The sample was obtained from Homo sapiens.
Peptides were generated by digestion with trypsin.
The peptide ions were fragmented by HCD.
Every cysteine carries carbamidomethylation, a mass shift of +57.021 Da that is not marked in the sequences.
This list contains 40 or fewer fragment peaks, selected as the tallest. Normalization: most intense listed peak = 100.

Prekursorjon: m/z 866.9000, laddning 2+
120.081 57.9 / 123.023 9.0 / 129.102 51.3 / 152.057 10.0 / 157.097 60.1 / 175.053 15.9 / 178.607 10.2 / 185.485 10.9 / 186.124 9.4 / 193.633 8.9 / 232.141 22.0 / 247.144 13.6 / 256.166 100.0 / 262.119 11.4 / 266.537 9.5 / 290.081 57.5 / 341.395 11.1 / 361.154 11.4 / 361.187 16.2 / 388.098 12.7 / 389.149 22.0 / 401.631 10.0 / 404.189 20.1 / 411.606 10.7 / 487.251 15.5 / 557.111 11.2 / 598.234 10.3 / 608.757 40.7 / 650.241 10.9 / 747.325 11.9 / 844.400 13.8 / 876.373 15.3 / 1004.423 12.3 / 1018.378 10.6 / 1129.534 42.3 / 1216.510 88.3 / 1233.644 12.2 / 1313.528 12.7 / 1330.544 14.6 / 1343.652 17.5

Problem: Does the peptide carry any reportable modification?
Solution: Yes. To be listed: carbamylation on the N-terminus.

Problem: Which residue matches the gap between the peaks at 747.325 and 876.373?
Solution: Gap of 129.048 observed, consistent with residue mass 129.043 for glutamate (E).

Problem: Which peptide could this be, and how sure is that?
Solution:
#1 (carb)-LVFNPDQEDLDGDGR	90%

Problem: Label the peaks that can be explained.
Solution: b2 256.17 | y11 1216.51 | b1 157.10 | imm. F 120.08 | a1 129.10 | y11 2+ 608.76 | y2 232.14 | y4 404.19 | internal-VFN 361.19 | y8 876.37 | y12 1330.54 | internal-VF 247.14 | y12-NH3 1313.53 | y9 1004.42 | y7 747.33 | internal-FN 262.12

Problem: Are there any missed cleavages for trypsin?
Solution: No missed cleavages.